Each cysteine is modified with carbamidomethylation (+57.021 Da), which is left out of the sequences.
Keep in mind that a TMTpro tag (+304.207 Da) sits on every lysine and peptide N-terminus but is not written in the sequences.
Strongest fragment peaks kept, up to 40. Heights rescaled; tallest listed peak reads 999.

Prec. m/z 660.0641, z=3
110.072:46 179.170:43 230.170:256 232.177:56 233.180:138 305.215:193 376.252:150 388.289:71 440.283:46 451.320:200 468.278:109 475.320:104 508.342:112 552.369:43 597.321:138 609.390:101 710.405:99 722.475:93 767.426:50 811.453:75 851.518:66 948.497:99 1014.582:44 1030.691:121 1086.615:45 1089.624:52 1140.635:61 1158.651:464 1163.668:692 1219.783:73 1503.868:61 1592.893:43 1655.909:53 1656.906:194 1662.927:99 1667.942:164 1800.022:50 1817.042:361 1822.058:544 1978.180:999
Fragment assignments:
cleaved tag 305.215
b1 376.252
y1 451.320
y6^3 468.278
b2 475.320
b6 948.497
y3 1030.691
y7 1503.868
p 1978.180
Candidates, best first:
#1 AVTQEDFKK, probability 90%
Modifications: only the fixed ones; Precursor mass error: -0.6 ppm; Matched intensity: 32%; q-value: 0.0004; From protein: Xin actin-binding repeat-containing protein 1-like (LOC103065898, A0A9F5MTW9); Residues: 916-924; Measured neutral mass: 1977.170 Da

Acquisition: Sampled organism(s): Python bivittatus. The sample: material: heart ventricle tissue; mixed: pooled feeding timepoints (TMT multiplex). Peptides were produced with trypsin as the protease. The instrument was Q Exactive HF-X. Fragment peaks have been charge-reduced to 1+ wherever their charge could be determined.